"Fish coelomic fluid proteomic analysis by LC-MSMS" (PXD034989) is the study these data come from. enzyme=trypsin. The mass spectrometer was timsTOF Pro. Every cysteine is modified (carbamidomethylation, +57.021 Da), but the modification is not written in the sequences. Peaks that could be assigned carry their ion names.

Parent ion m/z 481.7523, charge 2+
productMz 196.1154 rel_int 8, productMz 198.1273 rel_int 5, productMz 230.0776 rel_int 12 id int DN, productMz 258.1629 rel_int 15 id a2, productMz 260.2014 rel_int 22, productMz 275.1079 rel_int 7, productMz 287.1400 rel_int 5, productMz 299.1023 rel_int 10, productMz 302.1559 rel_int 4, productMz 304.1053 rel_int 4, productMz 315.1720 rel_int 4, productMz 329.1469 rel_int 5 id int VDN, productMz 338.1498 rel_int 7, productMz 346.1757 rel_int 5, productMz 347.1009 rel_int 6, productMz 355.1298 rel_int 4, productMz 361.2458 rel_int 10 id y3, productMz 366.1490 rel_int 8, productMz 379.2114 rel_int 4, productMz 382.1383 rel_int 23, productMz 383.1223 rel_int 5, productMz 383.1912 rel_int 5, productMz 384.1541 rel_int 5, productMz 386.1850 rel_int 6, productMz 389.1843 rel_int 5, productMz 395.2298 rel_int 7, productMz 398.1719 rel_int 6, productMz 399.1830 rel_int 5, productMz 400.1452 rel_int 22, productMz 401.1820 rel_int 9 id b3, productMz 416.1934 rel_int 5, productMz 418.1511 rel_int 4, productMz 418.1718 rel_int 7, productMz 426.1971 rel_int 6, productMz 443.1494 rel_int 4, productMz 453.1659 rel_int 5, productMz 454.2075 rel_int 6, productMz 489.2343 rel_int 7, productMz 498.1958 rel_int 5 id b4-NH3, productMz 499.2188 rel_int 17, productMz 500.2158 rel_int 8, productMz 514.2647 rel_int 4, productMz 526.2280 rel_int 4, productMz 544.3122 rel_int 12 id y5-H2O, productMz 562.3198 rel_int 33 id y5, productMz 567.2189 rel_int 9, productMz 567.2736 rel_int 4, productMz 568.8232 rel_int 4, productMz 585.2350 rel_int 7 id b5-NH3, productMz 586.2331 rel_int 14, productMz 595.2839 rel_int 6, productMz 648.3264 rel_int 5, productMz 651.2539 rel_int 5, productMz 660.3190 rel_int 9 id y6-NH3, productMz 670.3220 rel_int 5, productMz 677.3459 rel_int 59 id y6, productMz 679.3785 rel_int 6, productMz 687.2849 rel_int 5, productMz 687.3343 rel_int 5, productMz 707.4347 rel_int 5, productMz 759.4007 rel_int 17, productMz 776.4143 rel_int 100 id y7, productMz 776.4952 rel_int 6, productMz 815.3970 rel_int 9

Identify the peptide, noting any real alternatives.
{"WVDNSTLK": "confident"}